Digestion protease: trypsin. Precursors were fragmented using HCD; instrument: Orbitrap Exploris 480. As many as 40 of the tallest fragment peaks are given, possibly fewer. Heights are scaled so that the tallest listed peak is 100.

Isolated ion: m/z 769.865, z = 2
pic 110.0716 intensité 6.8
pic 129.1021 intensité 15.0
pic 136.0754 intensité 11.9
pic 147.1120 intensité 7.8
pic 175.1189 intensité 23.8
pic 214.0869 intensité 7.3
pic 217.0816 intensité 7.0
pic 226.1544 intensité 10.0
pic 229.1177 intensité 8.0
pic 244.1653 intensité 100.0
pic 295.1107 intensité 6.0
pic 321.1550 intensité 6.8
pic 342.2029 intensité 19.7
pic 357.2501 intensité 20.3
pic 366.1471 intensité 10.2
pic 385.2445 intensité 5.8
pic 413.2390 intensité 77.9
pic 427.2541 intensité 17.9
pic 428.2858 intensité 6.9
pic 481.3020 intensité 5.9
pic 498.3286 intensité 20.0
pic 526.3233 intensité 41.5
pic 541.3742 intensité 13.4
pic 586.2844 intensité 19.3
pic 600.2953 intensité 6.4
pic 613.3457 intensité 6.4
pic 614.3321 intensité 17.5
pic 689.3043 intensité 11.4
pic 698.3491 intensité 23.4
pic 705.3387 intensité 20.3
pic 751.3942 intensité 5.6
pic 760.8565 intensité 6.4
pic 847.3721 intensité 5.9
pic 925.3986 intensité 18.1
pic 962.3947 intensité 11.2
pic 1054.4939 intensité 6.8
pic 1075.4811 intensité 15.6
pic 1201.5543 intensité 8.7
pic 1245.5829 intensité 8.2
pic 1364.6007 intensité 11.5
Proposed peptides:
1. [Gln->pyro-Glu]-QVEQGERDYLYR (90%)
Share of listed intensity explained: 21%
Cleavages seen: 4 of 11
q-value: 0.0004
Observed mass: 1537.715 Da
Order not shown by the fragments: Q1-E3, Q4-D8, Y9-L10
Peak annotations:
Y immonium 136.0754
y1 175.1189
y2-NH3 321.1550
y9++ 600.2953
y4 614.3321
y11-H2O++ 705.3387
prec-H2O++ 760.8565
b8 925.3986
y8-NH3 1054.4939
b10 1201.5543
b11 1364.6007